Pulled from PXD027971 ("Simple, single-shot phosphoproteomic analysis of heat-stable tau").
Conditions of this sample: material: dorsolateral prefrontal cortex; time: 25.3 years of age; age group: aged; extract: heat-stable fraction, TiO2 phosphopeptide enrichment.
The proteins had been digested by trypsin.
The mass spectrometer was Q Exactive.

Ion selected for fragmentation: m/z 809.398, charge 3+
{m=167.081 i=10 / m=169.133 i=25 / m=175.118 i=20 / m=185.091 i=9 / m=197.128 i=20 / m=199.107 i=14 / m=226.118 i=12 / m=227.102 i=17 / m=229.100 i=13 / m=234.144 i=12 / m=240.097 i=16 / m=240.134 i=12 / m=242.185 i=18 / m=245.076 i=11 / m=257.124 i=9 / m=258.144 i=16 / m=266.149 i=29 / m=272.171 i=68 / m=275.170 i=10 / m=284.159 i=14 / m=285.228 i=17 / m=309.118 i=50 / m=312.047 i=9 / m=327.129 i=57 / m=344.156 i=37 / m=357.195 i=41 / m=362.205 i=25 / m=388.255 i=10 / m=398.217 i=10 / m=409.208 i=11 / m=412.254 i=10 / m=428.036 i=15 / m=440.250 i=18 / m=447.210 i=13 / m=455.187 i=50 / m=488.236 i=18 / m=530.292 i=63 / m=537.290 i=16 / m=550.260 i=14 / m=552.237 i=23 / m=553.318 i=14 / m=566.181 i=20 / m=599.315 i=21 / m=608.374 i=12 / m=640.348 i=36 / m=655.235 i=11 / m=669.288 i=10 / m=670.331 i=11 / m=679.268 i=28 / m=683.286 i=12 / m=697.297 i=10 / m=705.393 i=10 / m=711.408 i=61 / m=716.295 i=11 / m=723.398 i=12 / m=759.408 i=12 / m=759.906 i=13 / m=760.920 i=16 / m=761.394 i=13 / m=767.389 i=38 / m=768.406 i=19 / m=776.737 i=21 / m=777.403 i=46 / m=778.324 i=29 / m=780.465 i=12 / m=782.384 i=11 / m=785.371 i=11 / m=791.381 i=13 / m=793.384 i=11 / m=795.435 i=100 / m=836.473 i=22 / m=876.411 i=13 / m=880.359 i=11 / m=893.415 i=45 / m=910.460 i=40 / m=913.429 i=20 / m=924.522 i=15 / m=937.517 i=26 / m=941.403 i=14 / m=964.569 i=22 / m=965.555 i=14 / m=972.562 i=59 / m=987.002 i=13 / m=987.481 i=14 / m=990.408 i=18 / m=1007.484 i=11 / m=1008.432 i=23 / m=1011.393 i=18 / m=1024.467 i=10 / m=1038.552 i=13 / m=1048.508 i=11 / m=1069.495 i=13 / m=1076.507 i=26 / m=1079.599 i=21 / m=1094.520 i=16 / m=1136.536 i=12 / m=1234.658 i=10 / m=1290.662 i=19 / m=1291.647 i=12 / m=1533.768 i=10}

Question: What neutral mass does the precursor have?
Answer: (m/z − 1.00728) × 3 = 2425.172 Da.

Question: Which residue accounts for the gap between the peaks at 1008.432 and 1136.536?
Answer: The spacing comes out at 128.104. That corresponds to lysine (K), residue mass 128.095.

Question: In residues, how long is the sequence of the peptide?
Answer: Number of residues: 22.

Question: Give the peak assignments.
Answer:
m/z 275.170: y_2 +QK
m/z 362.205: y_3 +S
m/z 530.292: y_5 +PA
m/z 697.297: y_6 +S(ph)
m/z 893.415: y_8 +PV
m/z 447.210: y_8++
m/z 1008.432: y_9 +D
m/z 1136.536: y_10 +K
m/z 327.129: b_3 +(pyro)-QSQ
m/z 455.187: b_4 +Q
m/z 552.237: b_5 +P
m/z 683.286: b_6 +M
m/z 1007.484: b_9 +KPV
m/z 1094.520: b_10 +S
m/z 1290.662: b_12 +PV
m/z 1533.768: b_14 +KD
m/z 767.389: b_14++
m/z 1076.507: b_20++
m/z 258.144: y_2-NH3
m/z 599.315: y_6-H3PO4
m/z 679.268: y_6-H2O
m/z 795.435: y_8-H3PO4
m/z 398.217: y_8-H3PO4++
m/z 910.460: y_9-H3PO4
m/z 1038.552: y_10-H3PO4
m/z 1234.658: y_12-H3PO4
m/z 759.408: y_15-H3PO4++
m/z 937.517: y_18-H3PO4++
m/z 309.118: b_3-H2O
m/z 1024.467: b_19-NH3++
m/z 776.737: prec-H3PO4+++
m/z 266.149: int. PVS-H2O
m/z 284.159: int. PVS
m/z 344.156: int. SQQ
m/z 357.195: int. PMK
m/z 412.254: int. KPVS
m/z 440.250: int. PVKD
m/z 553.318: int. PMKPV
m/z 608.374: int. PVSPVK
m/z 640.348: int. PMKPVS
m/z 759.906: y_15-H3PO4++ isotope

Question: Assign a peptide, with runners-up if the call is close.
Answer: (pyro)-QSQQPMKPVSPVKDPVS(ph)PASQK (0.99)

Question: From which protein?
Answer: TP53-binding protein 1 (TP53BP1, H9EW55, Macaca mulatta), residues 1090 to 1111 (other genes whose proteins hold it: 1).

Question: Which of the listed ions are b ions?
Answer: b3, b4, b5, b6, b9, b10, b12, b14 and b20.